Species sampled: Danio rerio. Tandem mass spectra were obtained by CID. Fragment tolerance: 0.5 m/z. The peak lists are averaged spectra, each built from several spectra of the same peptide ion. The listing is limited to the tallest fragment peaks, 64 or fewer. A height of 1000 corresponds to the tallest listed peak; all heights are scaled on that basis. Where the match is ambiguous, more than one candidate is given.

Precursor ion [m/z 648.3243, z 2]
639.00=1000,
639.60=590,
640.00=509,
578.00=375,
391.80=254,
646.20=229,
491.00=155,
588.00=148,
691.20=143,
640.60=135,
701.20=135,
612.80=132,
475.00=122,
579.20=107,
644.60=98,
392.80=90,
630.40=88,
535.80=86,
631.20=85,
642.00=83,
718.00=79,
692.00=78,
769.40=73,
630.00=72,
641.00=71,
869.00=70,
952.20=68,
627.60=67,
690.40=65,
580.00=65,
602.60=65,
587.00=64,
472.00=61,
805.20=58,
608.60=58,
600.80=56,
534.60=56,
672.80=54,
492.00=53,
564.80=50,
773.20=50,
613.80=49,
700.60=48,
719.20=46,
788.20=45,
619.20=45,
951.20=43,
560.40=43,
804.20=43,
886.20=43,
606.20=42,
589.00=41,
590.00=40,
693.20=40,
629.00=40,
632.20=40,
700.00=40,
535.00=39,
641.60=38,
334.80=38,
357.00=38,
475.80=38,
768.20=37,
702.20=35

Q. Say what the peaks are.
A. 334.80 [y2]; 391.80 [y3]; 491.00 [y4]; 578.00 [y5]; 691.20 [y6]; 804.20 [y7]; 951.20 [y8]; 805.20 [b7]; 475.00 [b4-NH3]; 587.00 [b5-H2O]; 588.00 [b5-NH3]; 701.20 [b6-NH3]; 788.20 [b7-NH3]; 886.20 [b8-H2O]; 639.00 [precursor-H2O++]; 392.80 [y3 isotope]; 589.00 [b5-NH3 isotope]; 702.20 [b6-NH3 isotope]

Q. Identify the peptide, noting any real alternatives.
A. QSEFLLSVGC(cam)R
Estimated probability: 0.99